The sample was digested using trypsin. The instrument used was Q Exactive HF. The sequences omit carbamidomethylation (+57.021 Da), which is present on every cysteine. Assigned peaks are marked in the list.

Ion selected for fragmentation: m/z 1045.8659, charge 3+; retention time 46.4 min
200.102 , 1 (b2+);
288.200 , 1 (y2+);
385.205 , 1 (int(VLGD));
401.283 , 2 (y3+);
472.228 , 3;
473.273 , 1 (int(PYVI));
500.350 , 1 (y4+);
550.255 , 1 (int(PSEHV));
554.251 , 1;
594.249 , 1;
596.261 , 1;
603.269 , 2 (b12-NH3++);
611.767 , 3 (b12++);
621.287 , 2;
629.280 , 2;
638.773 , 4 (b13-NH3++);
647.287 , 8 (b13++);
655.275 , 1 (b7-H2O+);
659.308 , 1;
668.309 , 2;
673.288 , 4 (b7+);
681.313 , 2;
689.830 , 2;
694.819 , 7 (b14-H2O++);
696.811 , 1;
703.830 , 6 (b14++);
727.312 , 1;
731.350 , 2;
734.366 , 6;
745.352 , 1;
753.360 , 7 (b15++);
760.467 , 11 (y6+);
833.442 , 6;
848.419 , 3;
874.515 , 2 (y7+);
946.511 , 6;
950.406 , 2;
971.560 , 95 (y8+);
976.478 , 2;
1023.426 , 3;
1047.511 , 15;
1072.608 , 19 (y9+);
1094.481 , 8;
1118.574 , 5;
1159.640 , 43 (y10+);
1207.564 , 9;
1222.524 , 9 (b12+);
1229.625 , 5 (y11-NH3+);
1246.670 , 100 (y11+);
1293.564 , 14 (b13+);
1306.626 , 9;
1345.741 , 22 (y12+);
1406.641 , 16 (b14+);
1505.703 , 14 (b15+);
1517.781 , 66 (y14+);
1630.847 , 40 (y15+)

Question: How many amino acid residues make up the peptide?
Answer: Residues: 30.

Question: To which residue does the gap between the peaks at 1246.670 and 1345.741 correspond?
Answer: A difference of 99.071 is observed; it matches valine (V), residue mass 99.068.

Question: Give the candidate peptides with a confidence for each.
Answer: AQGSSQNPSEHVALVLGDVSSTPNPYVIIR
How sure: 99%